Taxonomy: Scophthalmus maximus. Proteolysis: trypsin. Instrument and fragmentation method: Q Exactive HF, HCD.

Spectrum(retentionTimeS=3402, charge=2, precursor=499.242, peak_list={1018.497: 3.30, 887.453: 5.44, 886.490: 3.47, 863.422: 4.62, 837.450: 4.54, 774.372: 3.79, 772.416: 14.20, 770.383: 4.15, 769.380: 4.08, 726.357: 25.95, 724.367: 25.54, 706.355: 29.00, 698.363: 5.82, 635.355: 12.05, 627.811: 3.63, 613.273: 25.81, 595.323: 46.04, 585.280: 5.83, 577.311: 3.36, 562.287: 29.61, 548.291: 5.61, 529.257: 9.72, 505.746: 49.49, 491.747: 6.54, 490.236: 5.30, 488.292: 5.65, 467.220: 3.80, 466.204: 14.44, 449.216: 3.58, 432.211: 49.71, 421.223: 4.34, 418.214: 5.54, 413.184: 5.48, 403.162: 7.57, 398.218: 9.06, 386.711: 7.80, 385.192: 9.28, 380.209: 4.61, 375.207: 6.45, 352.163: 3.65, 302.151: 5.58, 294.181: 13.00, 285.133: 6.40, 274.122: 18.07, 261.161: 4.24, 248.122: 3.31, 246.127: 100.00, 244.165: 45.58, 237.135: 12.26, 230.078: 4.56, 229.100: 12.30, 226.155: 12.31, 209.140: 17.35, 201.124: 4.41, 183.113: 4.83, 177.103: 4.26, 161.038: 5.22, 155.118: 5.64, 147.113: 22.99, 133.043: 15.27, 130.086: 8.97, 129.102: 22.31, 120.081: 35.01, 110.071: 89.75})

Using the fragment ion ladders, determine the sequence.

A neutral mass of 996.469 Da follows from the precursor at m/z 499.242 with charge 2+.

Take water plus a proton (19.018) as the start and read the y series from the C-terminus:
y1 147.113: +128.095 = K
y2 294.181: +147.068 = F
y? 595.323: +301.142 = a gap that this step does not resolve
y? 724.367: +129.044 = E
y? 837.450: +113.083 = L/I
Going from the last y ion to the whole peptide (MH+): 160.03 = C(+57.02)

b series, read from the N-terminus, beginning at a proton (1.007):
b2 274.122: +273.115 = a mass that would fit C(+57.02) + L/I, or S + W
b3 403.162: +129.040 = E

The steps fix C[Carbamidomethyl]LE{301.142}FK, where a mass stands for residues that they leave open. Mass does not tell L from I, so L stands for either.

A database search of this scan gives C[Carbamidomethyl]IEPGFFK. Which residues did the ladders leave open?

The gap of 301.142 is PGF, calculated 301.143.
Whole peptide: calculated 996.474 Da, measured 996.469.

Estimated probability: 99%
What each peak is: 120.081 Imm-F | 129.102 y1-H2O | 130.086 y1-NH3 | 133.043 a1 | 147.113 y1 | 246.127 a2 | 274.122 b2 | 294.181 y2 | 302.151 int(PGF) | 352.163 int(GFF) | 403.162 b3 | 449.216 int(PGFF) | 490.236 p-H2O²⁺ | 595.323 y5 | 706.355 y6-H2O | 724.367 y6 | 837.450 y7